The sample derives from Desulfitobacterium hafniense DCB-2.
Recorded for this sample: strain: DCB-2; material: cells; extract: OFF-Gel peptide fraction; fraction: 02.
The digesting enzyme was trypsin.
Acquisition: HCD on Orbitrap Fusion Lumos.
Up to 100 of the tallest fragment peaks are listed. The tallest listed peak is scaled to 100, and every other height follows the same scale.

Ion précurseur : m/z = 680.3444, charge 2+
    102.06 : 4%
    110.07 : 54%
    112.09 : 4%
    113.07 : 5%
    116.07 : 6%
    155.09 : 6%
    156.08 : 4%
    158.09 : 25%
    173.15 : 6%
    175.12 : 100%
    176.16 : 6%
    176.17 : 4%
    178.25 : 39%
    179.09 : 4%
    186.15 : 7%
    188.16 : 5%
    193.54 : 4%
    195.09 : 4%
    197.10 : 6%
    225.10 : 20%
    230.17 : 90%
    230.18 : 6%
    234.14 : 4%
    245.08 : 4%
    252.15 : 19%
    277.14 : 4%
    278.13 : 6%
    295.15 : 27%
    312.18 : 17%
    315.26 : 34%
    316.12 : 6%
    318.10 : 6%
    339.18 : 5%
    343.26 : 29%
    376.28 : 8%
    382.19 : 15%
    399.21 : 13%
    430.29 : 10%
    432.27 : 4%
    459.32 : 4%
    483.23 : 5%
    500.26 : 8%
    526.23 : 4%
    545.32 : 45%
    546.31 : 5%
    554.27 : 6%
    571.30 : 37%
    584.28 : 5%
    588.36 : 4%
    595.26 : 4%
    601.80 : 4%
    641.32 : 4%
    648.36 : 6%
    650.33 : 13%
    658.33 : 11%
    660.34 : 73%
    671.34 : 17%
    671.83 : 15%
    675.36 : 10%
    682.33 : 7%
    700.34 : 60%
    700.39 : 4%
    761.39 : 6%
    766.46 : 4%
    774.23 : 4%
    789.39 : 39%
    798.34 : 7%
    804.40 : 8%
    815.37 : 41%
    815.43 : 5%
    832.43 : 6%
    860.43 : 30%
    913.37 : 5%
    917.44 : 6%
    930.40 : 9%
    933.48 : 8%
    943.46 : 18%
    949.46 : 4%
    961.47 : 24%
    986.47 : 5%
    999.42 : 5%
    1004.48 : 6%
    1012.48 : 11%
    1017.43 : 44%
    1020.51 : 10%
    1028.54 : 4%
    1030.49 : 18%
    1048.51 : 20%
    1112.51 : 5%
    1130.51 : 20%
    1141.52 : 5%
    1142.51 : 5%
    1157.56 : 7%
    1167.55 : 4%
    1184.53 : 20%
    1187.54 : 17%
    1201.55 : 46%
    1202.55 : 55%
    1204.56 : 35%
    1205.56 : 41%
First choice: (+229.16)-LSDDEATSHR (0.99)
Modified residues: a TMT 6/10/11-plex tag on the N-terminus
Error: +8.3 ppm
Bonds covered: 9 of 9
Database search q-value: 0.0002
From protein: CRISPR-associated endonuclease Cas1 (cas1, B8FSL1)
Position in protein: 97-106
Order taken from the database: none
Annotated peaks:
y1 +R: 175.12
y2 +H: 312.18
y3 +S: 399.21
y4 +T: 500.26
y5 +A: 571.30
y6 +E: 700.34
y7 +D: 815.37
y8 +D: 930.40
y9 +S: 1017.43
b1 +(+229.16)-L: 343.26
b2 +S: 430.29
b3 +D: 545.32
b4 +D: 660.34
b5 +E: 789.39
b6 +A: 860.43
b7 +T: 961.47
b8 +S: 1048.51
y1-NH3: 158.09
y2-NH3: 295.15
y3-NH3: 382.19
y4-NH3: 483.23
y5-NH3: 554.27
y6-H2O: 682.33
y7-NH3: 798.34
y8-NH3: 913.37
y9-H2O: 999.42
b7-H2O: 943.46
b8-H2O: 1030.49
b9-H2O: 1167.55
b9-H2O^2: 584.28
a1: 315.26
a5: 761.39
a6: 832.43
a7: 933.48
a8: 1020.51
parent-H2O^2: 671.34
parent-NH3^2: 671.83
int(SH-CO): 197.10
int(SH): 225.10
int(DE): 245.08
int(DEA): 316.12
int(SDD): 318.10
imm(E): 102.06
imm(H): 110.07
imm(R-NH3): 112.09
tag ion: 230.17